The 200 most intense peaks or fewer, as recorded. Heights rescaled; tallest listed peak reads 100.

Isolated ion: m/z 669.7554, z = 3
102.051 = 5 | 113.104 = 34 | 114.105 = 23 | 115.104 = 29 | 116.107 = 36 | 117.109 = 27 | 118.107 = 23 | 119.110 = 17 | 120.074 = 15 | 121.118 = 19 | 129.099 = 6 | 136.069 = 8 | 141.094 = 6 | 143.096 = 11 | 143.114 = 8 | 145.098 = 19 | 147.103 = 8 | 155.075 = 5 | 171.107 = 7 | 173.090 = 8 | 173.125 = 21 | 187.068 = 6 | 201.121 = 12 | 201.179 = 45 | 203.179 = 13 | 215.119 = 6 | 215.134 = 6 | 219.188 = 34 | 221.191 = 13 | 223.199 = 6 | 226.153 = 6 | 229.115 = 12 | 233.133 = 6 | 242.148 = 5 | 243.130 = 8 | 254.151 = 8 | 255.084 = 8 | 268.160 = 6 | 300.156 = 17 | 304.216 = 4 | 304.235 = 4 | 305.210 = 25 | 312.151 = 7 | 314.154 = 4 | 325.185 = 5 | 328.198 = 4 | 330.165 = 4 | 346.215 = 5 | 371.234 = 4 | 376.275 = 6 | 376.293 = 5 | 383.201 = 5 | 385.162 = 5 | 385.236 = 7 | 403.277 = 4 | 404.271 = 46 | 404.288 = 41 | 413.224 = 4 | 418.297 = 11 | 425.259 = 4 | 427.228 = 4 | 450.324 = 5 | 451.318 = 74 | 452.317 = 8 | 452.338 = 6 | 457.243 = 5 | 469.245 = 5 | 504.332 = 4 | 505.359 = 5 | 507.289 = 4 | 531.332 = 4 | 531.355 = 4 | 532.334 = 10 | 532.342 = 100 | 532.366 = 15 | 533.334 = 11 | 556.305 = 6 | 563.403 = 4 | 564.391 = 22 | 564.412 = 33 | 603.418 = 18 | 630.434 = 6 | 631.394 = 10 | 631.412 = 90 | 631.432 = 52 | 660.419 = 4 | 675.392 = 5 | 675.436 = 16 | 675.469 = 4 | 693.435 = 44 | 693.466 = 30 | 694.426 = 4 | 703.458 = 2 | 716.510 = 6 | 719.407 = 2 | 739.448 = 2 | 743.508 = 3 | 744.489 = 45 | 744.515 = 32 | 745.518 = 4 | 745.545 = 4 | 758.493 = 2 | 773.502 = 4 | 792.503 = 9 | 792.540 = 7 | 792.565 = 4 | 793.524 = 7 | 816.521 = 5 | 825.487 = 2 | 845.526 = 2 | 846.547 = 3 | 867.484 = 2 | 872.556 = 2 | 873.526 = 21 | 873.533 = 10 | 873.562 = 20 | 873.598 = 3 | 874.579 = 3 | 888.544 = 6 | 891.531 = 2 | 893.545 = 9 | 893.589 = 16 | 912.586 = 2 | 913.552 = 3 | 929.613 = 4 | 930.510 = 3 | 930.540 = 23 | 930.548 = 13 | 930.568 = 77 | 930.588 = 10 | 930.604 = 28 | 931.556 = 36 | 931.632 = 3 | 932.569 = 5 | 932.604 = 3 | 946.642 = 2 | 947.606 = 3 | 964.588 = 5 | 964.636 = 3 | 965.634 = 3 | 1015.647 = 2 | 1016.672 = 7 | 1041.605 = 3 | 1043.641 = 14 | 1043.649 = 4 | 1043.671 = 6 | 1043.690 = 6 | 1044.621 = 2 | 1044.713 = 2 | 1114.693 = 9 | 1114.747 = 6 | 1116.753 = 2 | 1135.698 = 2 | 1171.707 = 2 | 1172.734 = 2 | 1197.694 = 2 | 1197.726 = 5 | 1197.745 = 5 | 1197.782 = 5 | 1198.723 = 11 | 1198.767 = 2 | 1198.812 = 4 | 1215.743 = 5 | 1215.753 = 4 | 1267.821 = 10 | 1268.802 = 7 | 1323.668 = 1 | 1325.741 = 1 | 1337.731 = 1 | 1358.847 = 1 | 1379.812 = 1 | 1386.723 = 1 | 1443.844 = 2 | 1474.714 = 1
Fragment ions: 451.318 [y1 +K[iTRAQ8plex]] | 564.412 [y2 +L] | 693.435 [y3 +E] | 792.503 [y4 +V] | 893.545 [y5 +T] | 964.588 [y6 +A] | 404.288 [b1 +[iTRAQ8plex]-V] | 532.342 [b2 +Q] | 631.412 [b3 +V] | 744.489 [b4 +L] | 873.533 [b5 +E] | 930.548 [b6 +G] | 1043.641 [b7 +L] | 1114.693 [b8 +A] | 1215.743 [b9 +T] | 1443.844 [b11 +VE] | 675.436 [y3-H2O] | 1358.847 [y10-H2O] | 1197.726 [b9-H2O] | 376.293 [a1] | 603.418 [a3] | 1015.647 [a7] | 242.148 [int(GLA)] | 300.156 [int(LEG)] | 330.165 [int(TVE)] | 305.210 [cleaved tag] | 113.104 [reporter] | 114.105 [reporter] | 115.104 [reporter] | 116.107 [reporter] | 117.109 [reporter] | 118.107 [reporter] | 119.110 [reporter] | 121.118 [reporter]
Likeliest peptide: [iTRAQ8plex]-VQVLEGLATVELK[iTRAQ8plex]
Certainty: 99%
Mods: an iTRAQ 8-plex tag on the N-terminus and an iTRAQ 8-plex tag on K13
Molecular formula: C77[13C]14H159N21[15N]2O26
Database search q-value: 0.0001
Precursor neutral mass: 2006.244 Da
Residues the ladder does not order: none

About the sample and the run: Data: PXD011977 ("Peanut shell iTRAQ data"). The sample was taken from Arachis hypogaea. The peptides come from proteins digested with trypsin. Instrument: TripleTOF 5600.